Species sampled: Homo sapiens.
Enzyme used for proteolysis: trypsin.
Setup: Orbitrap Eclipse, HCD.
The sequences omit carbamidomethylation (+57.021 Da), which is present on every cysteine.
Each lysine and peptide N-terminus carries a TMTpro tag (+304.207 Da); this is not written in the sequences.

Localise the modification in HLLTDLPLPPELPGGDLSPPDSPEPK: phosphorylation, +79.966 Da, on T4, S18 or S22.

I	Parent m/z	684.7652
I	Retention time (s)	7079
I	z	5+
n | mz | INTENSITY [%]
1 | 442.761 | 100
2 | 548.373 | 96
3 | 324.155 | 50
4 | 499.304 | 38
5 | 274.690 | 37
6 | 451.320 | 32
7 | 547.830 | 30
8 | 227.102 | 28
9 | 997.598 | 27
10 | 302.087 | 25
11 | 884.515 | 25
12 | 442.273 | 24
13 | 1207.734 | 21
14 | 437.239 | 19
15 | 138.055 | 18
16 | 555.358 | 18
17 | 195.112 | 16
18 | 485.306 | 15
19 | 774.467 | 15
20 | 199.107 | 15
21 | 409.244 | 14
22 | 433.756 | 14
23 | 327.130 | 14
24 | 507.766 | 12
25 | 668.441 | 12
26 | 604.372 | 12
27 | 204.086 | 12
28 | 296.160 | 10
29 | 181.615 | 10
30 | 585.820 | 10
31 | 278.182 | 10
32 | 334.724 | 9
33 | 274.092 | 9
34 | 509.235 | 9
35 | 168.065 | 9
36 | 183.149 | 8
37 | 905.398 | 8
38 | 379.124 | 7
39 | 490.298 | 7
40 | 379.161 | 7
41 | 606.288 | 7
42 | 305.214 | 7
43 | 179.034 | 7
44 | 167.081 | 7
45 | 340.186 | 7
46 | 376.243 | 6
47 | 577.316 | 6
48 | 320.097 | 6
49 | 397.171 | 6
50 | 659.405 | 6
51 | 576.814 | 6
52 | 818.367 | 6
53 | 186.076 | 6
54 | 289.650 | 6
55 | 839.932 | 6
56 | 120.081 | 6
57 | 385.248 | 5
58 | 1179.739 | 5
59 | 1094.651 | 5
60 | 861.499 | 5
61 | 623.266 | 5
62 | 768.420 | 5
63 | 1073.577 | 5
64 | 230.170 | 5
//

Ion(s) y_8++ at 585.820, y_5+ at 861.499 and y_7+ at 1073.577: match for S18, no match for S22. ion(s): b_5++ at 442.761, b_6++ at 499.304 and b_7++ at 547.830 | fits: S18 | does not fit: T4. HLLTDLPLPPELPGGDLS(ph)PPDSPEPK, modified at S18.

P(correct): 0.99
Peaks accounted for:
442.76 b_5++
548.37 y_2+
324.16 int PPE
499.30 b_6++
274.69 y_2++
451.32 y_1+
547.83 b_7++
227.10 int PE
997.60 b_6+
884.52 b_5+
442.27 b_1+
1207.73 b_8+
437.24 int LPPE
555.36 b_2+
195.11 int PP
774.47 y_4+
199.11 int PE-CO
433.76 b_5-H2O++
327.13 int PGGD
668.44 b_3+
604.37 b_8++
585.82 y_8++
278.18 b_2++
334.72 b_3++
490.30 b_6-H2O++
305.21 tag ion
340.19 int PEL
376.24 b_4-H2O++
577.32 y_8-H2O++ isotope
397.17 int PPDS
659.41 y_3-H2O+
576.81 y_8-H2O++
839.93 y_14-H3PO4++
385.25 b_4++
1179.74 a_8+
1094.65 b_7+
861.50 y_5+
623.27 int PPDSPE
1073.58 y_7+